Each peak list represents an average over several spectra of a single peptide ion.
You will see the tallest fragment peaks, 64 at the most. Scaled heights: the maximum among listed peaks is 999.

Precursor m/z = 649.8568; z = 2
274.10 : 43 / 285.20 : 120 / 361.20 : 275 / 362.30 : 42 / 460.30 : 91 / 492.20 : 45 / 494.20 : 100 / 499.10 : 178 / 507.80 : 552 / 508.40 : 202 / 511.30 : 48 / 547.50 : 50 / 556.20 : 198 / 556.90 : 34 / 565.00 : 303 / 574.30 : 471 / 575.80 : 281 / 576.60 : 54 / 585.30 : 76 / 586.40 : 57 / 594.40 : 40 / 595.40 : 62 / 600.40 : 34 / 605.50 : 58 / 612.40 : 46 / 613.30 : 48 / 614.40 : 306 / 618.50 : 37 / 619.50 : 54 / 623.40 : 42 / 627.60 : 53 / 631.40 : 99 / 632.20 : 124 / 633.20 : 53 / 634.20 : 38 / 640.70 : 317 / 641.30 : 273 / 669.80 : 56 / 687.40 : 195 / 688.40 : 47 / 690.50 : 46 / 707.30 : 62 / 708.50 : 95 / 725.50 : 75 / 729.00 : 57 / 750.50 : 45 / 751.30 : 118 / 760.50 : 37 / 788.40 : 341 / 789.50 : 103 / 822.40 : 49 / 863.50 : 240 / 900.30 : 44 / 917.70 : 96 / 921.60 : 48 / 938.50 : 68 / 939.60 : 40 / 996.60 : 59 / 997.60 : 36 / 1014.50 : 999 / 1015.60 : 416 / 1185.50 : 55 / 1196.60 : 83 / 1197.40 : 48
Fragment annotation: 274.10 y2, 361.20 y3, 460.30 y4, 574.30 y5, 687.40 y6, 788.40 y7, 1014.50 y9, 507.80 y9^2, 565.00 y10^2, 285.20 b3, 511.30 b5, 612.40 b6, 725.50 b7, 938.50 b9, 996.60 y9-H2O, 494.20 b5-NH3, 594.40 b6-H2O, 707.30 b7-H2O, 822.40 b8-NH3, 640.70 precursor-H2O^2, 362.30 y3 isotope, 688.40 y6 isotope, 789.50 y7 isotope, 939.60 b9 isotope, 1015.60 y9 isotope
ID: IGNPETINVSVR [99%]
Modifications: none; Elemental formula: C55H95N17O19; Monoisotopic mass: 1297.6990 Da; Explained intensity: 58%

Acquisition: The sample derives from Schizosaccharomyces pombe. Spectra were acquired by CID fragmentation. Low-resolution MS/MS; allow 0.5 m/z on fragment masses.